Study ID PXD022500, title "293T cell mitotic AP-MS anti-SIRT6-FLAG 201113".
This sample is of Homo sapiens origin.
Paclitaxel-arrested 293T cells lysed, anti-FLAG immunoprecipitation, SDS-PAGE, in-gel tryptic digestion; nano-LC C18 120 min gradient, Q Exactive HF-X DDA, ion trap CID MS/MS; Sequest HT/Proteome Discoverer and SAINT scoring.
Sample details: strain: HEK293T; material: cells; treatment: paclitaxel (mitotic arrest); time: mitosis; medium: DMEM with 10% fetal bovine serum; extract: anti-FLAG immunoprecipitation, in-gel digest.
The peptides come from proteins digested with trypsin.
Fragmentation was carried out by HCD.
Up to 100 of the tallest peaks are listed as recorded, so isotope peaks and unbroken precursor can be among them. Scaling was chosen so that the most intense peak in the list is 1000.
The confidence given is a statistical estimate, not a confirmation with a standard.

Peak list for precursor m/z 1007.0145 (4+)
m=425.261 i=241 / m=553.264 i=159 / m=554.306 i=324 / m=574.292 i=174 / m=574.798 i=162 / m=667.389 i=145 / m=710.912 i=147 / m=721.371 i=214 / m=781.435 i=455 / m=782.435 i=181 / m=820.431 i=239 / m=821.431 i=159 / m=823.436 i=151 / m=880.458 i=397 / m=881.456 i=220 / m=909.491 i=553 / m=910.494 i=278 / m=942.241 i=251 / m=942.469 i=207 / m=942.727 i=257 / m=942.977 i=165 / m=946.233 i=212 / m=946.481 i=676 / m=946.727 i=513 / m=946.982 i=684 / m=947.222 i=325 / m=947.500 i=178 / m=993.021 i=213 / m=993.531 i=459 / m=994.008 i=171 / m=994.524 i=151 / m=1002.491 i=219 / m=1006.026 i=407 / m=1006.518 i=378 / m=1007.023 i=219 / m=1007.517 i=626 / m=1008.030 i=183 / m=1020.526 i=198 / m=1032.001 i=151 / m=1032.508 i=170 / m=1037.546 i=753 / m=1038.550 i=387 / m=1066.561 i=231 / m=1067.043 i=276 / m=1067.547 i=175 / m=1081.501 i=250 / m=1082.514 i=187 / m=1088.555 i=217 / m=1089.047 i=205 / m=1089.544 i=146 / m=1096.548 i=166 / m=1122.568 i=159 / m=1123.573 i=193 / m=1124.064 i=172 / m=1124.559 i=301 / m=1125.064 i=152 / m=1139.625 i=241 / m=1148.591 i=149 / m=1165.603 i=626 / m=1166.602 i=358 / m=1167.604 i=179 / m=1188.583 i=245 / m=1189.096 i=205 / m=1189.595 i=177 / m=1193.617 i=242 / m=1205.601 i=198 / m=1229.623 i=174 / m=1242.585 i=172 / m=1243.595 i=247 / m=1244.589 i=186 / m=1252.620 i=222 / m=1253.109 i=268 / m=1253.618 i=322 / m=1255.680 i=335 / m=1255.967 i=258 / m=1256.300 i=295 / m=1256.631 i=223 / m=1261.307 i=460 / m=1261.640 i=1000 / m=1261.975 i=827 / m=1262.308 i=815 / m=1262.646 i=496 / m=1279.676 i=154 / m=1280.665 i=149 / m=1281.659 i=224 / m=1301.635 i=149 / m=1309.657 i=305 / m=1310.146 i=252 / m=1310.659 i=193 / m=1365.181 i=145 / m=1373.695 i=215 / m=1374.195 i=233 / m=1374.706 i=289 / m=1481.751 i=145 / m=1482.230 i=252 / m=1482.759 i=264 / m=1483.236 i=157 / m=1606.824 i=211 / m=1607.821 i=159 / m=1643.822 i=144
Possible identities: {"EIPASQLSHVSESVNNSIFHQIAEQLQQQNLEHLR as its M+1 isotope": "35%", "EIPASQLSHVSESVNNSIFHQ[Deamidated]IAEQLQQQNLEHLR": "15%", "EIPASQLSHVSESVN[Deamidated]NSIFHQIAEQLQQQNLEHLR": "15%", "EIPASQLSHVSESVNN[Deamidated]SIFHQIAEQLQQQNLEHLR": "15%"}
Source protein: SR-related and CTD-associated factor 8 (SCAF8, Q9UPN6); Organism: Homo sapiens; Precursor neutral mass: 4024.029 Da (M+1 peak)
Labelled peaks (first sequence): y3 at 425.261, y4 at 554.306, y9-H2O 2+ at 574.292, y9-H2O 2+ 13C at 574.798, y5 at 667.389, y6 at 781.435, y6 13C at 782.435, y7 at 909.491, y7 13C at 910.494, y33 4+ at 946.233, b9-NH3 at 946.481, y16 2+ at 993.021, y16 2+ 13C at 993.531, prec-NH3 4+ at 1002.491, y8-NH3 at 1020.526, y8 at 1037.546, y8 13C at 1038.550, y17 2+ at 1066.561, y9-NH3 at 1148.591, y9 at 1165.603, y9 13C at 1166.602, y9 13C2 at 1167.604, y33 3+ at 1261.307, y33 3+ 13C at 1261.640, y33 3+ 13C2 at 1261.975, y33 3+ 13C3 at 1262.308, b24 2+ at 1309.657, b25 2+ at 1373.695, b25 2+ 13C at 1374.195, b25 2+ 13C2 at 1374.706, y25 2+ at 1481.751, y13 at 1606.824, y13 13C at 1607.821